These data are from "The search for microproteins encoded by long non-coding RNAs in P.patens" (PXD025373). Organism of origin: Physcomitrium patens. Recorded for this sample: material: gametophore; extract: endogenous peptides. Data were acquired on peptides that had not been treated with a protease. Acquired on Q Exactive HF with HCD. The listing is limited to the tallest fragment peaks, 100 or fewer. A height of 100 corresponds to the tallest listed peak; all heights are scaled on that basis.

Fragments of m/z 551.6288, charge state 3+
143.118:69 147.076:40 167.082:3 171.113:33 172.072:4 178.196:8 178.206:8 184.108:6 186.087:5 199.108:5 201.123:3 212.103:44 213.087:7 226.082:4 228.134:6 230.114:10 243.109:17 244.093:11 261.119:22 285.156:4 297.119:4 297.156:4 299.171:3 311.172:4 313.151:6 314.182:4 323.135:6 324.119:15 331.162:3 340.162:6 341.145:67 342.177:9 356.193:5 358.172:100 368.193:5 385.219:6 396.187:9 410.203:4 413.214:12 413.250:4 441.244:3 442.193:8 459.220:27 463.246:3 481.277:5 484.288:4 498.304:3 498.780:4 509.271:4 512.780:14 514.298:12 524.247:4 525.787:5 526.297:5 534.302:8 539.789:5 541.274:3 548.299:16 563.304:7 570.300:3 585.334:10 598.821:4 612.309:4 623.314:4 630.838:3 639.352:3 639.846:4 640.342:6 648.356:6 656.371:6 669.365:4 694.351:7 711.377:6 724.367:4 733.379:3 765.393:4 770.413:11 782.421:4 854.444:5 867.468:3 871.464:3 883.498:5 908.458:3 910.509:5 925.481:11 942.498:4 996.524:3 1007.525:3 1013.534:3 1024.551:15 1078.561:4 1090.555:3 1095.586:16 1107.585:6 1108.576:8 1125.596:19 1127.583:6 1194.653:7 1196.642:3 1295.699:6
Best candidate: AVGNALNAAKNAVTPNQ, confident
Mods: none
Elemental formula: C69H117N23O24
Precursor error: +0.2 ppm
Intensity explained: 75%
Bond coverage: 15 of 16
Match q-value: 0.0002
Species: Physcomitrium patens
Explained peaks: a2 = 143.118, y1 = 147.076, b2 = 171.113, GN internal = 172.072, PN-CO internal = 184.108, NA internal = 186.087, TP internal = 199.108, VT internal = 201.123, PN internal = 212.103, b3 = 228.134, y2-H2O = 243.109, y2-NH3 = 244.093, y2 = 261.119, NAV internal = 285.156, NAL internal = 299.171, TPN internal = 313.151, a4 = 314.182, y3-H2O = 340.162, y3-NH3 = 341.145, b4 = 342.177, GNAL internal = 356.193, y3 = 358.172, a5 = 385.219, b5-NH3 = 396.187, b5 = 413.214, KNAV internal = 413.250, y4-NH3 = 442.193, y4 = 459.220, a6 = 498.304, b6-NH3 = 509.271, b11(2+) = 512.780, b6 = 526.297, b12-NH3(2+) = 539.789, b12(2+) = 548.299, b7-NH3 = 623.314, b14-H2O(2+) = 639.352, b14-NH3(2+) = 639.846, b7 = 640.342, b14(2+) = 648.356, b8-NH3 = 694.351, b8 = 711.377, y15-NH3(2+) = 733.379, b9-NH3 = 765.393, b9 = 782.421, y8-NH3 = 854.444, y8 = 871.464, b10 = 910.509, y9-NH3 = 925.481, y9 = 942.498, b11-NH3 = 1007.525, y10 = 1013.534, b11 = 1024.551, b12-NH3 = 1078.561, b12 = 1095.586, y11 = 1127.583, b13 = 1194.653, b14 = 1295.699